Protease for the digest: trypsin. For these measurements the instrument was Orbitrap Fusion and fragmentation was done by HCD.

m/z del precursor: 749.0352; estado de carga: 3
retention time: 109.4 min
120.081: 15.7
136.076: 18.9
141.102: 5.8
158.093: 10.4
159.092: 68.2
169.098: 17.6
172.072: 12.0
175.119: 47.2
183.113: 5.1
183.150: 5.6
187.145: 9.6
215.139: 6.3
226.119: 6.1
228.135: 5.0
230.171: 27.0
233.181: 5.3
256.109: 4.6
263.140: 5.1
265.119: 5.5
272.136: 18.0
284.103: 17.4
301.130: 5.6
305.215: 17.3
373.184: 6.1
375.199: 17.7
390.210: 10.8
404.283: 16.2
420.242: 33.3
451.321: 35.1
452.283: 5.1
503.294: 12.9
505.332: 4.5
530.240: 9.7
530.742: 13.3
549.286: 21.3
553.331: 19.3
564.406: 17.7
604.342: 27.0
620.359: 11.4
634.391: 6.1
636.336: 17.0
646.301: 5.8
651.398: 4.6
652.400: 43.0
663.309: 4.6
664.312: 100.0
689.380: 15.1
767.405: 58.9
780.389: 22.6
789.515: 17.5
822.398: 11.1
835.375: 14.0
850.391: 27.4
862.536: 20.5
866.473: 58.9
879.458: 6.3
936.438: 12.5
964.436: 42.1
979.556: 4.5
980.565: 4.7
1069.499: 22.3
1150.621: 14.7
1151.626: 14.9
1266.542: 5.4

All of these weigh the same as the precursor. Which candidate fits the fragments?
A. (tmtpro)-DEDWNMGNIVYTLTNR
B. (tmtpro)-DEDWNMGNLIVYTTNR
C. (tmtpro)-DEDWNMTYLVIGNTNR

A fits best.

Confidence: 0.99
Peak assignments: {"y1": 175.119, "y3": 390.210, "y4": 503.294, "y5": 604.342, "y6": 767.405, "y7": 866.473, "y8": 979.556, "y10": 1150.621, "b1": 420.242, "b2": 549.286, "b3": 664.312, "b4": 850.391, "b5": 964.436, "b8": 1266.542, "y1-NH3": 158.093, "y2-NH3": 272.136, "y3-NH3": 373.184, "y6-H2O++": 375.199, "b3-H2O": 646.301, "a4": 822.398, "a5": 936.438, "int GN": 172.072, "int TL-CO": 187.145, "int TL": 215.139, "int NI": 228.135, "int VY": 263.140, "int YT": 265.119, "int WN": 301.130, "immonium Y": 136.076, "immonium W": 159.092, "intact tag": 305.215, "y8 13C": 980.565, "y10 13C": 1151.626}